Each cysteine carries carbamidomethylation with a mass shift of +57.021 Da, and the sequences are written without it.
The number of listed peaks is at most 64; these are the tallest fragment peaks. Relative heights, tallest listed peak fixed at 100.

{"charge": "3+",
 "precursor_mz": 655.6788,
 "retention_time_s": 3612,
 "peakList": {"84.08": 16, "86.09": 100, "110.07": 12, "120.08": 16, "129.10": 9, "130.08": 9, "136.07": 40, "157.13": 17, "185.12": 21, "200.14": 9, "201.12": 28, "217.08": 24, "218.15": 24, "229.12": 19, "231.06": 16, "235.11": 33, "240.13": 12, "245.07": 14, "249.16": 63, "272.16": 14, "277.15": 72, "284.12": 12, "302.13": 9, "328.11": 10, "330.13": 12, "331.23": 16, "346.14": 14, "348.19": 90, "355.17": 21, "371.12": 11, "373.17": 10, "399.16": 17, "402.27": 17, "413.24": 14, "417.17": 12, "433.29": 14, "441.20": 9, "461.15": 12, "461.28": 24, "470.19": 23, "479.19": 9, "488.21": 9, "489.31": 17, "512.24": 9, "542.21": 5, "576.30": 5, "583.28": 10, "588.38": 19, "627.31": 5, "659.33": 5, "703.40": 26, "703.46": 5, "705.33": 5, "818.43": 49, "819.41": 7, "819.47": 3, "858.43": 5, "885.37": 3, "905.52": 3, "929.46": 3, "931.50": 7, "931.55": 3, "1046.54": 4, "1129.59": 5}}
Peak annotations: 218.15 y(2) +AK; 331.23 y(3) +L; 402.27 y(4) +A; 489.31 y(5) +S; 588.38 y(6) +V; 703.40 y(7) +D; 931.50 y(9) +ID; 1046.54 y(10) +D; 277.15 b(2) +IY; 348.19 b(3) +A; 461.28 b(4) +L; 818.43 b(7) +LDE; 130.08 y(1)-NH3; 200.14 y(2)-H2O; 201.12 y(2)-NH3; 1129.59 b(10)-H2O; 86.09 a(1); 249.16 a(2); 433.29 a(4); 185.12 int AL; 217.08 int TD; 229.12 int LD; 231.06 int DD; 235.11 int YA; 245.07 int DE; 272.16 int SAL; 284.12 int DVS-H2O; 302.13 int DVS; 330.13 int DDV; 373.17 int DVSA; 413.24 int ALLD; 417.17 int DDVS; 461.15 int DETD
Likeliest peptide: IYALLDETDIDDVSALAK (near certain, 99%)
Modifications: none; Theoretical neutral mass: 1963.9990 Da; Mass error: +7.9 ppm; Share of listed intensity explained: 72%; Observed mass: 1964.015 Da

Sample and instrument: The sample was digested using trypsin.